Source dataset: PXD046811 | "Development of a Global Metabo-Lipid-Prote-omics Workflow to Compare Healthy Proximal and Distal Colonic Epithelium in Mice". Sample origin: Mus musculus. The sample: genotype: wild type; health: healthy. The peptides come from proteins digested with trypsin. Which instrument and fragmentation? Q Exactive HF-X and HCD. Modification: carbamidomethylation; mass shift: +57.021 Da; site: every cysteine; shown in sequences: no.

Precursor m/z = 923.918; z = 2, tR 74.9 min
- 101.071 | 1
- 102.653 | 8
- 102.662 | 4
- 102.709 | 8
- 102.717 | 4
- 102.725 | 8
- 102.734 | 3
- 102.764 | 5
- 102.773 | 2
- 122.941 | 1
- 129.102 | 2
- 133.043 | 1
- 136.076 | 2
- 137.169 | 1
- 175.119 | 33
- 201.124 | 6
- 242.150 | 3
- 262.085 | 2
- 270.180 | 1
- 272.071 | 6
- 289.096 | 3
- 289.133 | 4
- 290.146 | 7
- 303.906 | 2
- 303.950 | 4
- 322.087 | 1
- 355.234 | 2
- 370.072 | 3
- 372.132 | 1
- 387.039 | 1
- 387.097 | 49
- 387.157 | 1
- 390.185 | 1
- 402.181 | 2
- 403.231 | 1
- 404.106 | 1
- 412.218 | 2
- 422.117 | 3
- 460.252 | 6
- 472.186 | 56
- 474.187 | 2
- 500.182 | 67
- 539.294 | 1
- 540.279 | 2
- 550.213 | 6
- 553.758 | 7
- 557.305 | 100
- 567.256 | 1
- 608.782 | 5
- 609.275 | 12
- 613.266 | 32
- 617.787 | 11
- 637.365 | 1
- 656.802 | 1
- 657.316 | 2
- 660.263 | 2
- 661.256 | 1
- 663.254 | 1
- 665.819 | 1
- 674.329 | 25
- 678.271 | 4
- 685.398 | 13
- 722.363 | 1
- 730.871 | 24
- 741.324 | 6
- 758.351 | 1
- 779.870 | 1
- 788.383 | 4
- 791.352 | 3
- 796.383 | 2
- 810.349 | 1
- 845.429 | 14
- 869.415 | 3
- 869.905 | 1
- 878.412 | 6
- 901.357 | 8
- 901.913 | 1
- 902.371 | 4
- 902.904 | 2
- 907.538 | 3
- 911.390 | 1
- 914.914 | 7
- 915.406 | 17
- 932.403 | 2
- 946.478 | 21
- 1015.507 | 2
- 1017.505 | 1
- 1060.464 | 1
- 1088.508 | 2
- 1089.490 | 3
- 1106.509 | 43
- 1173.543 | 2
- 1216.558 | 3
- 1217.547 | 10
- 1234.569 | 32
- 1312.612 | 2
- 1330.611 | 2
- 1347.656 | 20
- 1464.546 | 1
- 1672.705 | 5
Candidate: CQ(-17.03)DILQCTCKPGLDR
Match probability: 65%
Alternatives: another sequence or form (prob. 35%)
Observed mass: 1845.821 Da
Labelled peaks:
| m/z | ion |
|---|---|
| 101.071 | Imm-Q |
| 133.043 | a1 |
| 175.119 | y1 |
| 242.150 | internal LQ |
| 262.085 | internal CT |
| 272.071 | b2 |
| 289.096 | internal QC |
| 289.133 | internal CK |
| 290.146 | y2 |
| 355.234 | internal ILQ |
| 370.072 | b3-NH3 |
| 387.097 | b3 |
| 402.181 | internal LQC |
| 403.231 | y3 |
| 404.106 | internal CTC-H2O |
| 422.117 | internal CTC |
| 460.252 | y4 |
| 472.186 | a4 |
| 500.182 | b4 |
| 539.294 | y5-H2O |
| 540.279 | y5-NH3 |
| 550.213 | internal CTCK |
| 553.758 | y9^2+ |
| 557.305 | y5 |
| 608.782 | y10-H2O^2+ |
| 609.275 | y10-NH3^2+ |
| 613.266 | b5 |
| 617.787 | y10^2+ |
| 665.819 | y11-NH3^2+ |
| 674.329 | y11^2+ |
| 685.398 | y6 |
| 722.363 | y12-NH3^2+ |
| 730.871 | y12^2+ |
| 741.324 | b6 |
| 779.870 | y13-NH3^2+ |
| 788.383 | y13^2+ |
| 845.429 | y7 |
| 901.357 | b7 |
| 914.914 | prec-H2O^2+ |
| 915.406 | prec-NH3^2+ |
| 946.478 | y8 |
| 1088.508 | y9-H2O |
| 1089.490 | y9-NH3 |
| 1106.509 | y9 |
| 1216.558 | y10-H2O |
| 1217.547 | y10-NH3 |
| 1234.569 | y10 |
| 1347.656 | y11 |
| 1672.705 | b14 |